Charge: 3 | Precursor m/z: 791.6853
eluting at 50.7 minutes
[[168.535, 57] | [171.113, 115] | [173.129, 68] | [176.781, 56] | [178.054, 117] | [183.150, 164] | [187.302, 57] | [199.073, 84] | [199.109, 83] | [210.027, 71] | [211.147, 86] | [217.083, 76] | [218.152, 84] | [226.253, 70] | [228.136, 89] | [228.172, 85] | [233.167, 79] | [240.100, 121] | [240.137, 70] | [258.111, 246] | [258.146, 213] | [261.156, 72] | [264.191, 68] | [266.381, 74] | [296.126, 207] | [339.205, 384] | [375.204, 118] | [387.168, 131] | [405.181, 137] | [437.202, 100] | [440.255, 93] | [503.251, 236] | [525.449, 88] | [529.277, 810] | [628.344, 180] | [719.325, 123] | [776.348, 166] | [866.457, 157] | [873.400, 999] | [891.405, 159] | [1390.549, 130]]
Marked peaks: {"199.073": "b2-H2O+", "217.083": "b2+", "218.152": "y2+", "296.126": "b3-H2O+", "339.205": "int. PLQ", "437.202": "y9++", "440.255": "int. PLQT", "503.251": "y5+", "719.325": "y7+", "776.348": "y8+", "873.400": "y9+"}
What it could be:
- ESPLQTPTEDGSEEPGSETSD[-18.0106]AK, doubtful
- ESPLQTPTEDGSEEPGSETS[-18.0106]DAK, doubtful
The peaks do not settle the modification site.

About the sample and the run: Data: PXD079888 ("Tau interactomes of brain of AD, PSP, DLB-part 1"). Origin (species): Homo sapiens. The sample: material: postmortem brain; clinical group: progressive supranuclear palsy; treatment: pull-down with T18 anti-misfolded tau antibody. The sample was digested using trypsin. Instrument = Q Exactive; fragmentation = HCD.